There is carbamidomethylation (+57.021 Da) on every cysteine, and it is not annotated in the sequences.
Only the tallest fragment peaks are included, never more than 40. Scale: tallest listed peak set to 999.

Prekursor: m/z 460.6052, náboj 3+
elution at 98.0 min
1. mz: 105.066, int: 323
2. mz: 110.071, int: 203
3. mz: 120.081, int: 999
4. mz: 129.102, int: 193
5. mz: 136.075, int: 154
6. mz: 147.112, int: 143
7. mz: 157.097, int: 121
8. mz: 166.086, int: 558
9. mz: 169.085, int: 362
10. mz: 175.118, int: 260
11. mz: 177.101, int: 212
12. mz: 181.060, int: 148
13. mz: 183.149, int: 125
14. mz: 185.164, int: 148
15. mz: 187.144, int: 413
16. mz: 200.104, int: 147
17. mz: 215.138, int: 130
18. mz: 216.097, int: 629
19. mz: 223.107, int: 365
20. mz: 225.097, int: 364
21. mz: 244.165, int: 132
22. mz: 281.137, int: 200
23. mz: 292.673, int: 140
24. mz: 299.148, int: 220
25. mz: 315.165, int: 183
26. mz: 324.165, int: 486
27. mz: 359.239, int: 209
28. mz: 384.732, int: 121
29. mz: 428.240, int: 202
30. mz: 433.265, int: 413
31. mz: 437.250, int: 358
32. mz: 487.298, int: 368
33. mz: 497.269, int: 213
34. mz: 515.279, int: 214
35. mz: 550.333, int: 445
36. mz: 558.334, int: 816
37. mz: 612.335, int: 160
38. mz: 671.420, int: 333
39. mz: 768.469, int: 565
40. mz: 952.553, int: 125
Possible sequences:
1. SQVISPPLAQAIR: almost certain
Modifications: none; Elemental formula: C61H106N18O18; Calculated mass: 1378.7932 Da; Mass error: +0.4 ppm; Share of listed intensity explained: 38%; Cleavages seen: 10 of 12; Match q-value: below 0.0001; Observed mass: 1378.794 Da; Stretches of unproven order: S1-Q2, A11-I12
Peaks accounted for:
- 175.12: y1
- 216.10: b2
- 315.17: b3
- 359.24: y3
- 433.27: y8²⁺
- 487.30: y4
- 497.27: b5-H2O
- 515.28: b5
- 558.33: y5
- 612.34: b6
- 671.42: y6
- 768.47: y7
- 952.55: y9

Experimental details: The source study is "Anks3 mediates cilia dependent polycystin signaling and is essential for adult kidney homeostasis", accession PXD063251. Sample origin: Mus musculus. The sample: strain: Pkd1 flox/flox; Pax8rtTA; TetOCre; material: primary kidney cell culture; extract: anti-Anks3 immunoprecipitate, 75 kDa gel band. Enzyme: trypsin. Instrument for these spectra: Q Exactive Plus.